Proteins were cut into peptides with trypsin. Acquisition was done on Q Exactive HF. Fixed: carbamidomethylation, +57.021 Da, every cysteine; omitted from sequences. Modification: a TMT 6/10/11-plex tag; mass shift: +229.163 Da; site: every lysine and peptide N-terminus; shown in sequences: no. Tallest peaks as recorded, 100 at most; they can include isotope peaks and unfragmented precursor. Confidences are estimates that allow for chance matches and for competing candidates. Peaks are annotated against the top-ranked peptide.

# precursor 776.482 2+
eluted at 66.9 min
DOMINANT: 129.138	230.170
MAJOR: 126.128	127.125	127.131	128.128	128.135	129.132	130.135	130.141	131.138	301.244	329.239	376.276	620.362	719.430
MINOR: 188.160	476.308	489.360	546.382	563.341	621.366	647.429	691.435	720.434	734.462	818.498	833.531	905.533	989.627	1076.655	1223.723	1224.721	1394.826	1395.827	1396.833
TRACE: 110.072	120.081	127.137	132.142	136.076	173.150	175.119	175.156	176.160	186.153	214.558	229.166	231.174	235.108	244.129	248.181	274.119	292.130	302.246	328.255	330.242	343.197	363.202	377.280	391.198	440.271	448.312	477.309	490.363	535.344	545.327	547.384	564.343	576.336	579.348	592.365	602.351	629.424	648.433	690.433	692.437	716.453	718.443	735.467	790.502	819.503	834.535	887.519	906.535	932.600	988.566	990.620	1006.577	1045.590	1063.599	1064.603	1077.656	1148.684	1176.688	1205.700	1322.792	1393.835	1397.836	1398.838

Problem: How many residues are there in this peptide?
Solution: Peptide length = 11 residues.

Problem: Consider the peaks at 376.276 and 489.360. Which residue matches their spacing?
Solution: The residue mass of leucine or isoleucine (L/I) is 113.084, which matches the gap of 113.084.

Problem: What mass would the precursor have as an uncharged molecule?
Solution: Take the m/z, subtract 1.00728, multiply what remains by 2, and you get 1550.949 Da.

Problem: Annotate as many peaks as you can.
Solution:
120.081	Imm-F
126.128	reporter
127.125	reporter
127.131	reporter
127.137	reporter
128.128	reporter
128.135	reporter
129.132	reporter
129.138	reporter
130.135	reporter
130.141	reporter
131.138	reporter
132.142	reporter M+1
230.170	intact tag
231.174	intact tag M+1
235.108	int. FS
244.129	int. SGV
274.119	int. FSG-H2O
292.130	int. FSG
301.244	a1
302.246	a1 M+1
329.239	b1
330.242	b1 M+1
343.197	int. SGVV
376.276	y1
377.280	y1 M+1
391.198	int. FSGV
448.312	a2
476.308	b2
477.309	b2 M+1
489.360	y2
490.363	y2 M+1
535.344	a3
545.327	b3-H2O
546.382	y3
547.384	y3 M+1
563.341	b3
564.343	b3 M+1
592.365	a4
602.351	b4-H2O
620.362	b4
621.366	b4 M+1
629.424	y4-H2O
647.429	y4
648.433	y4 M+1
691.435	a5
692.437	a5 M+1
716.453	y5-H2O
719.430	b5
720.434	b5 M+1
734.462	y5
735.467	y5 M+1
790.502	a6
818.498	b6
819.503	b6 M+1
833.531	y6
834.535	y6 M+1
887.519	b7-H2O
905.533	b7
906.535	b7 M+1
932.600	y7
988.566	b8-H2O
989.627	y8
1006.577	b8
1045.590	b9-H2O
1063.599	b9
1064.603	b9 M+1
1076.655	y9
1077.656	y9 M+1
1148.684	a10
1176.688	b10
1223.723	y10
1224.721	y10 M+1

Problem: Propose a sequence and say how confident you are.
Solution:
1. VFSGVVSTGLK 99%

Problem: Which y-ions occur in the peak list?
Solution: y1, y2, y3, y4, y5, y6, y7, y8, y9 and y10.

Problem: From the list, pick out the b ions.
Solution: b1, b2, b3, b4, b5, b6, b7, b8, b9 and b10.

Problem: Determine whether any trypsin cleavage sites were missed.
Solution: The peptide contains none.